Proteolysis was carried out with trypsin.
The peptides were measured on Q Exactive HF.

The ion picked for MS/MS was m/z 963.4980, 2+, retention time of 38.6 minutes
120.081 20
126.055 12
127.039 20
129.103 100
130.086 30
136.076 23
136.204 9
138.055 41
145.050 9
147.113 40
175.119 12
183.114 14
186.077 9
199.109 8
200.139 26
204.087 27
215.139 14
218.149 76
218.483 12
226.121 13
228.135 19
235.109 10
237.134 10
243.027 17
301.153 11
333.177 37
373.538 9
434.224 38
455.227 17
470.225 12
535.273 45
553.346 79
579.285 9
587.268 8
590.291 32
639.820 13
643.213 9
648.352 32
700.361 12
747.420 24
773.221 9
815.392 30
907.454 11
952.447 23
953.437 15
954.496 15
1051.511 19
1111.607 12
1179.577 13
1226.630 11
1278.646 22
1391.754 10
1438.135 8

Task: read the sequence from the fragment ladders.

The 2+ precursor ion, m/z 963.4980, has neutral mass 1924.981 Da.

y ions read from the C-terminal end; the starting point is water plus a proton (19.018):
y1 147.113: +128.095 = K
y2 218.149: +71.036 = A
y3 333.177: +115.028 = D
y4 434.224: +101.047 = T
y5 535.273: +101.049 = T
y6 648.352: +113.079 = L/I
y7 747.420: +99.068 = V
y ion 1111.607: +364.187 = an unread stretch
y ion 1226.630: +115.023 = D
From the last y ion to the whole peptide (MH+): 699.36 = an unread stretch

b ladder, read from the N-terminal end, beginning with a proton (1.007):
b ion 301.153: +300.146 = an unread stretch
b ion 587.268: +286.115 = an unread stretch
b ion 700.361: +113.093 = L/I
b ion 815.392: +115.031 = D
b ion 952.447: +137.055 = H
b ion 1051.511: +99.064 = V
b ion 1179.577: +128.066 = Q
b ion 1278.646: +99.069 = V

Partial sequence: [300.146][286.115]LDHVQVLTTDAK. Mass does not tell L from I, so L stands for either.

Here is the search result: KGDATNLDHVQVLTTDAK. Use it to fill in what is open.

300.146: KGD, 300.143 by calculation
286.115: ATN, 286.128 by calculation
Peptide mass: 1924.985 Da (calculated).

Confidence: confident, 99%
Explained peaks:
m/z 147.113: y1
m/z 218.149: y2
m/z 333.177: y3
m/z 434.224: y4
m/z 535.273: y5
m/z 648.352: y6
m/z 747.420: y7
m/z 1111.607: y10
m/z 1226.630: y11
m/z 301.153: b3
m/z 587.268: b6
m/z 700.361: b7
m/z 815.392: b8
m/z 952.447: b9
m/z 1051.511: b10
m/z 1179.577: b11
m/z 590.291: b11²⁺
m/z 1278.646: b12
m/z 639.820: b12²⁺
m/z 129.103: y1-H2O
m/z 130.086: y1-NH3
m/z 200.139: y2-H2O
m/z 455.227: b5-H2O
m/z 954.496: p-H2O²⁺
m/z 215.139: internal LT
m/z 228.135: internal NL
m/z 237.134: internal HV